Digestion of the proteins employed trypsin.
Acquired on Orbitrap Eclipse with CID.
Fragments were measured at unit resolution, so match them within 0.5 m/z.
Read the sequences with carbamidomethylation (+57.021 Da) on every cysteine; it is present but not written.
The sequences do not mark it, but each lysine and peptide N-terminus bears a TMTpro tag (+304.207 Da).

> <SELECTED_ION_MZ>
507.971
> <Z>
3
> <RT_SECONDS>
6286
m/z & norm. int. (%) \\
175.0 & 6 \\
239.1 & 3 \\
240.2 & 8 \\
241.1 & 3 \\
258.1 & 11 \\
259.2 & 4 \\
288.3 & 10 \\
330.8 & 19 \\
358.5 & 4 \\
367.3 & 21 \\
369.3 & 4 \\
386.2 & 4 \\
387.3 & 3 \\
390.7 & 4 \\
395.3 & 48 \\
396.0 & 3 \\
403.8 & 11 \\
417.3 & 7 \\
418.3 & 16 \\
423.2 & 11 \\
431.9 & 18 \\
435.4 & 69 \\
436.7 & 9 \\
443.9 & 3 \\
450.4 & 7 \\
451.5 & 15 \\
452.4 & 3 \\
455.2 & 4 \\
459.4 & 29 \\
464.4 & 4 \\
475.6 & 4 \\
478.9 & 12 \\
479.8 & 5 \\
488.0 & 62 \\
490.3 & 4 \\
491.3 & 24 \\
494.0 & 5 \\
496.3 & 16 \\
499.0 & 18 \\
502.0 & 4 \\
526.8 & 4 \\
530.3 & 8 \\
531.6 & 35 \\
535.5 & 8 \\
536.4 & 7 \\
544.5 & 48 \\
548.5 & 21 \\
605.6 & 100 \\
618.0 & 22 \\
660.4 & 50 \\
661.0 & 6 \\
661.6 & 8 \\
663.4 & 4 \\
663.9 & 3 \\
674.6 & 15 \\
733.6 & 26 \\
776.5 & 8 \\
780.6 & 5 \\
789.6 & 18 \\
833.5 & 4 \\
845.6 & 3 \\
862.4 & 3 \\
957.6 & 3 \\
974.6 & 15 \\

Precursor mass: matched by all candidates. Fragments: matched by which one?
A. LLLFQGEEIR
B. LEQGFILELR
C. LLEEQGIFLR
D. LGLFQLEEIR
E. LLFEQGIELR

Chosen: C (LLEEQGIFLR).

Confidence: firm, 99%
Explained peaks: 288.3 [y2] | 435.4 [y3] | 548.5 [y4] | 605.6 [y5] | 733.6 [y6] | 367.3 [y6++] | 431.9 [y7++] | 496.3 [y8++] | 531.6 [b2] | 660.4 [b3] | 789.6 [b4] | 395.3 [b4++] | 459.4 [b5++] | 974.6 [b6] | 488.0 [b6++] | 544.5 [b7++] | 618.0 [b8++] | 674.6 [b9++] | 530.3 [y4-H2O] | 478.9 [b6-H2O++] | 535.5 [b7-H2O++] | 418.3 [b1 or y3-NH3]